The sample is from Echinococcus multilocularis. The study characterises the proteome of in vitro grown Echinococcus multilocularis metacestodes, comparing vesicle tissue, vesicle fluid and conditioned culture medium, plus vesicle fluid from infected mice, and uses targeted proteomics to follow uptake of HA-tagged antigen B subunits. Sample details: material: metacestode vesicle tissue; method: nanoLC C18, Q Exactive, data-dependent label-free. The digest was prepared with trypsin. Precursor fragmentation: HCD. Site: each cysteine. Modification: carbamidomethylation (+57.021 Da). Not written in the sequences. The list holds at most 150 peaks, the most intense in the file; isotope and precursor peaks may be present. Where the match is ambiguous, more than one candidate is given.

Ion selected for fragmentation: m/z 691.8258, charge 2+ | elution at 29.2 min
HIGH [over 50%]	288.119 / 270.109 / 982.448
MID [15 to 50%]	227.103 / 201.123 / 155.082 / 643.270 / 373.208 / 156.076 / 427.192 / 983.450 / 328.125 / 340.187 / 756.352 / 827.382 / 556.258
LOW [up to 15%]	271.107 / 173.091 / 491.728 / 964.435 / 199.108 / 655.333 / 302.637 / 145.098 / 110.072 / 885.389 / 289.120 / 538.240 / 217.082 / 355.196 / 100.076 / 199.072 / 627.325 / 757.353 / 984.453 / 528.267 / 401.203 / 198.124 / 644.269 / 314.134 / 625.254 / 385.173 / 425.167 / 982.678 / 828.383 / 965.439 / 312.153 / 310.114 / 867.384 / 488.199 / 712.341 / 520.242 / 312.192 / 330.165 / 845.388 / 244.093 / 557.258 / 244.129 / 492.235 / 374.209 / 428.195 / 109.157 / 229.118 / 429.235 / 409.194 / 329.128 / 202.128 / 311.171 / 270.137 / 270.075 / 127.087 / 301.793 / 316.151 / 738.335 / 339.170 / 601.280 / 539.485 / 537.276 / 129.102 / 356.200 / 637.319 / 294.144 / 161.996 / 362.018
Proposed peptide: ATDIPEISEVGDH [0.99]
Formula: C58H91N15O24 | Error: +0.7 ppm | Matched intensity: 85% | Backbone bonds with an ion: 10 of 12 | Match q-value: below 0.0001 | Taxon: Echinococcus multilocularis
Peak identities: 156.076 is y1+, 271.107 is y2+, 328.125 is y3+, 427.192 is y4+, 643.270 is y6+, 756.352 is y7+, 885.389 is y8+, 982.448 is y9+, 491.728 is y9++, 173.091 is b2+, 288.119 is b3+, 401.203 is b4+, 310.114 is y3-H2O+, 625.254 is y6-H2O+, 738.335 is y7-H2O+, 867.384 is y8-H2O+, 964.435 is y9-H2O+, 155.082 is b2-H2O+, 270.109 is b3-H2O+, 145.098 is a2+, 373.208 is a4+, 199.072 is int TD-H2O, 199.108 is int PE-CO, 201.123 is int IS, 217.082 is int TD, 227.103 is int PE, 229.118 is int DI, 312.153 is int TDI-H2O, 316.151 is int SEV, 330.165 is int TDI, 340.187 is int IPE, 429.235 is int ISEV, 556.258 is int PEISE, 655.333 is int PEISEV, 110.072 is Imm-H, 202.128 is int IS 13C, 289.120 is b3+ 13C, 329.128 is y3+ 13C, 374.209 is a4+ 13C, 428.195 is y4+ 13C, 557.258 is int PEISE 13C, 644.269 is y6+ 13C, 757.353 is y7+ 13C, 965.439 is y9-H2O+ 13C, 983.450 is y9+ 13C, 984.453 is y9+ 13C2